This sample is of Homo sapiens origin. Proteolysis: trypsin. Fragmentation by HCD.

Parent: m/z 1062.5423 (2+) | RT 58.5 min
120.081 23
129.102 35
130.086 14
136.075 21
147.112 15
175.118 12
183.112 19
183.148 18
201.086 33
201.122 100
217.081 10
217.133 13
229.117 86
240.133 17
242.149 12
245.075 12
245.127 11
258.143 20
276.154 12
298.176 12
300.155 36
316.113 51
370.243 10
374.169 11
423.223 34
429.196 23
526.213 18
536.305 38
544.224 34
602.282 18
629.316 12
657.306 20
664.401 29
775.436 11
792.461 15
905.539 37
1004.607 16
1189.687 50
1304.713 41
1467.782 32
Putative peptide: DLAEDLYDGQVLQKLFEK
Reliability: 99%
Not ruled out: none
Mods: none
Calculated mass: 2123.0787 Da
Error: -4.0 ppm
Share of listed intensity explained: 87%
Bonds covered: 15 of 17
Protein's organism: Homo sapiens
Annotation:
ion	m/z
a2	201.122
b2	229.117
int. AED	316.113
y10	1189.687
y11	1304.713
y4	536.305
y7	905.539
b3	300.155
y1-H2O	129.102
y3	423.223
b5	544.224
int. AE	201.086
y12	1467.782
y5	664.401
b4	429.196
imm(F)	120.081
imm(Y)	136.075
b6	657.306
y2-H2O	258.143
b5-H2O	526.213
y8	1004.607
y1	147.112
y6	792.461
y1-NH3	130.086
int. LQ	242.149
int. ED	245.075
y2	276.154
a6	629.316
y6-NH3	775.436
int. LQK	370.243
int. ED-CO	217.081